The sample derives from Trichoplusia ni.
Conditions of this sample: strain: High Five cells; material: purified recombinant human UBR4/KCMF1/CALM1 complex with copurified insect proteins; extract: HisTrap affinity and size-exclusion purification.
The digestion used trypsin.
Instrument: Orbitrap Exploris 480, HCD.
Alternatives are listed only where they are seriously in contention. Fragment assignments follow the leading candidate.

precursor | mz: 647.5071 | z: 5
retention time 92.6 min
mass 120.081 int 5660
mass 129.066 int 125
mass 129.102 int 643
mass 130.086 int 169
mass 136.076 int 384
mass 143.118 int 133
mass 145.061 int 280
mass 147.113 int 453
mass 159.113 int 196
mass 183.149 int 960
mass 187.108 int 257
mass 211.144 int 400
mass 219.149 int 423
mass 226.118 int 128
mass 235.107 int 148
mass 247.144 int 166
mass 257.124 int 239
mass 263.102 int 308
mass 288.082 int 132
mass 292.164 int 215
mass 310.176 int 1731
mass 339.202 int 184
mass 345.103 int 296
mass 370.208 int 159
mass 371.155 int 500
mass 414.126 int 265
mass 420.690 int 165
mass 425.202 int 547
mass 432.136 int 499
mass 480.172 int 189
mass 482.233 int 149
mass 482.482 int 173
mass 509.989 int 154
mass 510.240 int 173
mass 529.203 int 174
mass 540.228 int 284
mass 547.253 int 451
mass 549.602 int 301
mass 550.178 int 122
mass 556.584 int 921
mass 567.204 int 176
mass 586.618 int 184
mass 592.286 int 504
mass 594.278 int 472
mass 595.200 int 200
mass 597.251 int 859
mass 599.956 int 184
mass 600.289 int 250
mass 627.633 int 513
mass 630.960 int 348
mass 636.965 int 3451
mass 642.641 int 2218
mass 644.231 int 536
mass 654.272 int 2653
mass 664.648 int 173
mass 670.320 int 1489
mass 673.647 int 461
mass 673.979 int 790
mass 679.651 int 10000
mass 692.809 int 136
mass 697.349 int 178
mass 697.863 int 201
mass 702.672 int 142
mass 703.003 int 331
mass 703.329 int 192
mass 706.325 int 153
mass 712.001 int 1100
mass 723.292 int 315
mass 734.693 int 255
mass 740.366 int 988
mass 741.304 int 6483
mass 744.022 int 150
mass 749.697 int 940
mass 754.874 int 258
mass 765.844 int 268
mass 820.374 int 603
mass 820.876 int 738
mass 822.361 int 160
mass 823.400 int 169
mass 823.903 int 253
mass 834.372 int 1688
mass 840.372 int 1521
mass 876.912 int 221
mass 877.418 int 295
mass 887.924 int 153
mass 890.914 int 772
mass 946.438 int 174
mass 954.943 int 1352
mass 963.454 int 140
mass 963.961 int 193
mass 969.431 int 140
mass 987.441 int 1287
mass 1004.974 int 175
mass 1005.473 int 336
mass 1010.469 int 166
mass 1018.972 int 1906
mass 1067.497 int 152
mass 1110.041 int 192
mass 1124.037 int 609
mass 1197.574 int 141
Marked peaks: 147.113 [y1 +K] | 310.176 [y2 +Y] | 425.202 [y3 +D] | 540.228 [y4 +D] | 597.251 [y5 +G] | 654.272 [y6 +G] | 741.304 [y7 +S] | 371.155 [y7++] | 840.372 [y8 +V] | 420.690 [y8++] | 987.441 [y9 +F] | 1197.574 [y11 +PL] | 263.102 [b2 +FD] | 529.203 [b4 +EH] | 644.231 [b5 +D] | 765.844 [b13++] | 834.372 [b14++ +H] | 556.584 [b14+++] | 890.914 [b15++ +I] | 594.278 [b15+++] | 954.943 [b16++ +Q] | 636.965 [b16+++] | 1018.972 [b17++ +Q] | 679.651 [b17+++] | 1067.497 [b18++ +P] | 712.001 [b18+++] | 1124.037 [b19++ +L] | 749.697 [b19+++] | 129.102 [y1-H2O] | 130.086 [y1-NH3] | 292.164 [y2-H2O] | 723.292 [y7-H2O] | 822.361 [y8-H2O] | 969.431 [y9-H2O] | 946.438 [b16-NH3++] | 235.107 [a2] | 145.061 [int(SG)] | 159.113 [int(VS-CO)] | 183.149 [int(PL-CO)] | 187.108 [int(VS)] | 211.144 [int(PL)] | 219.149 [int(FV-CO)] | 226.118 [int(QP)] | 247.144 [int(FV)] | 257.124 [int(QQ)] | 288.082 [int(GDD)] | 339.202 [int(QPL)] | 345.103 [int(GGDD)] | 370.208 [int(IQQ)] | 120.081 [immonium F] | 136.076 [immonium Y]
Rank 1: FDEHDGPVRGIC(cam)FHIQQPLFVSGGDDYK
Confidence: 0.99
Could also be: -
Molecular formula: C145H209N39O44S | Calculated monoisotopic mass: 3232.5036 Da | Precursor error: -1.4 ppm | Bonds covered: 18 of 27 | Source protein: Coatomer subunit alpha (LOC113495443, A0A7E5VNQ1) | Residues whose order the peaks leave open: F1-D2, E3-H4, G6-F13